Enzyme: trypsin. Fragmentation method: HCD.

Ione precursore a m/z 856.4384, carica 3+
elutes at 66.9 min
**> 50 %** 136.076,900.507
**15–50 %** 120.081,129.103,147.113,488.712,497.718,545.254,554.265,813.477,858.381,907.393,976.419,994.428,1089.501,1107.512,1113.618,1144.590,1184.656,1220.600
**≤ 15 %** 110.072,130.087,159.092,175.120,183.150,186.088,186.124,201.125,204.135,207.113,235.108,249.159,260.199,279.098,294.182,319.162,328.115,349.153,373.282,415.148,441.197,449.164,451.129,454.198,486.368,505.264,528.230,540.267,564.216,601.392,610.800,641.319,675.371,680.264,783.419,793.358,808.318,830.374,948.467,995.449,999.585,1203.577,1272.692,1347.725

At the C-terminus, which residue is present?
Lysine (K).

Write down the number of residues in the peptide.
It has 23 residues.

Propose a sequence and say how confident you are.
NPDDHTQVSLIYANVSPDDILLK 0.99

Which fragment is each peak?
110.072 imm. H, 129.103 y1-H2O, 130.087 y1-NH3, 136.076 imm. Y, 147.113 y1, 186.088 int(AN), 201.125 int(SL), 207.113 int(YA-CO), 235.108 int(YA), 260.199 y2, 328.115 int(PDD), 349.153 int(YAN), 373.282 y3, 415.148 int(SPDD), 441.197 int(PDDI), 454.198 b8++, 486.368 y4, 488.712 b9-H2O++, 497.718 b9++, 545.254 b10-H2O++, 554.265 b10++, 601.392 y5, 610.800 b11++, 680.264 b6, 808.318 b7, 813.477 y7, 900.507 y8, 907.393 b8, 976.419 b9-H2O, 994.428 b9, 999.585 y9, 1089.501 b10-H2O, 1107.512 b10, 1113.618 y10, 1184.656 y11, 1203.577 b11-NH3, 1220.600 b11, 1347.725 y12
Apparently also in the isolation window: YDSTLGIFDADVKPVGTDGISVDGK, 3+, precursor 857.09. Ions: 204.135 y2, 279.098 b2, 319.162 y3, 505.264 y5, 675.371 y7, 948.467 y10, 1144.590 y12, 1272.692 y13